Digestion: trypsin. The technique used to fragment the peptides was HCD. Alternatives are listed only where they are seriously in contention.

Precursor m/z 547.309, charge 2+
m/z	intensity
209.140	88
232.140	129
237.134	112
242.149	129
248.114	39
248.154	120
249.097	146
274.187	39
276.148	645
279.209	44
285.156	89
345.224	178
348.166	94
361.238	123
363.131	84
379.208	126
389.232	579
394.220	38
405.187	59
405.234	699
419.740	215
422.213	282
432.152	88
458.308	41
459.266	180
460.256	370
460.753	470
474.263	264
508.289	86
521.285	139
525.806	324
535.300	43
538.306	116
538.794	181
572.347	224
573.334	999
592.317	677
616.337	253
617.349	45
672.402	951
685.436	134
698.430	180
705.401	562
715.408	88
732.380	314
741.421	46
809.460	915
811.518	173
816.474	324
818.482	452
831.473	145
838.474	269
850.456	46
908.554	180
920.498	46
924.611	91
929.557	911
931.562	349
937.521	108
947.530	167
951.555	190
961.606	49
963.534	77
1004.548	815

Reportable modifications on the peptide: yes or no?
Yep: carbamylation on the N-terminus.

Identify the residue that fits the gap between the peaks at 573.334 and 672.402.
Observed 99.068, residue mass 99.068, matched to valine (V).

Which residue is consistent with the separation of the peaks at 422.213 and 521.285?
Gap 99.072: valine (V), residue mass 99.068.

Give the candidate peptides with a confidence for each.
(+43.01)-IQHVVEAVR - 99%

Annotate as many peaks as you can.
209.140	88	unknown
232.140	129	unknown
237.134	112	unknown
242.149	129	unknown
248.114	39	unknown
248.154	120	unknown
249.097	146	unknown
274.187	39	y2
276.148	645	unknown
279.209	44	unknown
285.156	89	b2
345.224	178	y3
348.166	94	unknown
361.238	123	unknown
363.131	84	unknown
379.208	126	unknown
389.232	579	unknown
394.220	38	a3
405.187	59	b3-NH3
405.234	699	y7(2+)
419.740	215	unknown
422.213	282	b3
432.152	88	unknown
458.308	41	unknown
459.266	180	unknown
460.256	370	b8(2+)
460.753	470	y8-NH3(2+)
474.263	264	y4
508.289	86	unknown
521.285	139	b4
525.806	324	unknown
535.300	43	unknown
538.306	116	precursor-H2O(2+)
538.794	181	precursor-NH3(2+)
572.347	224	unknown
573.334	999	y5
592.317	677	unknown
616.337	253	unknown
617.349	45	unknown
672.402	951	y6
685.436	134	unknown
698.430	180	unknown
705.401	562	unknown
715.408	88	unknown
732.380	314	unknown
741.421	46	unknown
809.460	915	y7
811.518	173	unknown
816.474	324	unknown
818.482	452	unknown
831.473	145	unknown
838.474	269	unknown
850.456	46	unknown
908.554	180	unknown
920.498	46	y8-NH3
924.611	91	unknown
929.557	911	unknown
931.562	349	unknown
937.521	108	y8
947.530	167	unknown
951.555	190	unknown
961.606	49	unknown
963.534	77	unknown
1004.548	815	unknown

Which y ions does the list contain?
y2, y3, y4, y5, y6, y7 and y8.